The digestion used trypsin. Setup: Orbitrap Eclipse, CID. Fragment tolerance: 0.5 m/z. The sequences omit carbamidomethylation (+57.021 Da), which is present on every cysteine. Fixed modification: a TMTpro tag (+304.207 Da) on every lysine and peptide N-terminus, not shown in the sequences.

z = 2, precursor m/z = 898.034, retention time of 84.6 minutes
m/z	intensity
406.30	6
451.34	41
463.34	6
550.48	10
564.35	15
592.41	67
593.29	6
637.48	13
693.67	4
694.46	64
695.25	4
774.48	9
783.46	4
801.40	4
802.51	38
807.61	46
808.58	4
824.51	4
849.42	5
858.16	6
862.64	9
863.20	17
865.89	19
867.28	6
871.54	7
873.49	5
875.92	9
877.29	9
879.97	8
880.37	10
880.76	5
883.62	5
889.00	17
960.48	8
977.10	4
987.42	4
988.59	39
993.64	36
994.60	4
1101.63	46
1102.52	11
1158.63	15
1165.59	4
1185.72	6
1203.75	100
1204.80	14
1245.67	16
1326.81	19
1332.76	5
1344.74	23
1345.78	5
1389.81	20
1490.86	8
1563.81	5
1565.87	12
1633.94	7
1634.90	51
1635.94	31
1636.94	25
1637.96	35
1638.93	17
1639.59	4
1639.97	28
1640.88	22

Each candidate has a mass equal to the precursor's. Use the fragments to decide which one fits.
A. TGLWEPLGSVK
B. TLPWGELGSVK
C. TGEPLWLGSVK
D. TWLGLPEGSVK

Choice C, TGEPLWLGSVK. Matched b and y ions by option: 15 for A, 15 for B, 18 for C and 14 for D.

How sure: 99%
Matched peaks: 406.30 [b(1)] | 451.34 [y(1)] | 463.34 [b(2)] | 550.48 [y(2)] | 564.35 [a(3)] | 592.41 [b(3)] | 593.29 [b(3) M+1] | 637.48 [y(3)] | 694.46 [y(4)] | 774.48 [a(5)] | 802.51 [b(5)] | 807.61 [y(5)] | 808.58 [y(5) M+1] | 889.00 [parent-H2O²⁺] | 960.48 [a(6)] | 988.59 [b(6)] | 993.64 [y(6)] | 994.60 [y(6) M+1] | 1101.63 [b(7)] | 1102.52 [b(7) M+1] | 1158.63 [b(8)] | 1185.72 [y(8)-H2O] | 1203.75 [y(8)] | 1204.80 [y(8) M+1] | 1245.67 [b(9)] | 1326.81 [b(10)-H2O] | 1332.76 [y(9)] | 1344.74 [b(10)] | 1345.78 [b(10) M+1] | 1389.81 [y(10)]